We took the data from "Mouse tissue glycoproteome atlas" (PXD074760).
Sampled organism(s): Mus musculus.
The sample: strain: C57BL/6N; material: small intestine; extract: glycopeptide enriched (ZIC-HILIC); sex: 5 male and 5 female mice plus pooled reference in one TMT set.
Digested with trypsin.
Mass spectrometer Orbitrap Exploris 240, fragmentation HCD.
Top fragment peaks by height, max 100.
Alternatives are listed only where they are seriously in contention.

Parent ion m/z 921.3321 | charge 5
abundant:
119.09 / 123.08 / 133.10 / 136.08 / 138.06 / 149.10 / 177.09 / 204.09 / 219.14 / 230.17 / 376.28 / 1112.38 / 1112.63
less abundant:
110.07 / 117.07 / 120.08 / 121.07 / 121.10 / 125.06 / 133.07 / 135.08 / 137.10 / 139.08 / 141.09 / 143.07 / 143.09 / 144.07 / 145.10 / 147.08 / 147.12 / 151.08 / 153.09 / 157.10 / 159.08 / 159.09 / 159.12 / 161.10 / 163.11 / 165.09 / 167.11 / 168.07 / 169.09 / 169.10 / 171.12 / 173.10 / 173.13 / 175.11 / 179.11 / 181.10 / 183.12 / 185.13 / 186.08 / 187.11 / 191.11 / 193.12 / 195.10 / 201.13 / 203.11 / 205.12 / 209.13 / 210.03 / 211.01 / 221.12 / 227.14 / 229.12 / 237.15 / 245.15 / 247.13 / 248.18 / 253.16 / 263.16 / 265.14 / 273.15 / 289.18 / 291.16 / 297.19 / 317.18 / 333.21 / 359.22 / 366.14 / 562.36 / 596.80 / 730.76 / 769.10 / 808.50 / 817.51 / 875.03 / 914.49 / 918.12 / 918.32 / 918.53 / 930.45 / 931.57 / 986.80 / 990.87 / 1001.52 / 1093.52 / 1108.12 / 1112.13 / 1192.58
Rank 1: [TMT6plex]-EVATRPLTQDLLK[TMT6plex]HEDC[Carbamidomethyl]YILDQGGLK[TMT6plex]IFVWK[TMT6plex] [90%]
Chemical formula: C200[13C]16H345N47[15N]4O56S
Calculated mass: 4601.5855 Da
Intensity explained: 14%
Source protein: Villin-1 (Vil1, Q62468)
What each peak is: imm. H (110.07) | imm. F (120.08) | imm. Y (136.08) | imm. W (159.09) | intact tag (230.17) | y1 (376.28) | y2 (562.36) | b15+++ (730.76) | b16+++ (769.10) | y4 (808.50) | y10++ (817.51) | y11++ (875.03) | b19+++ (914.49) | y12++ (931.57)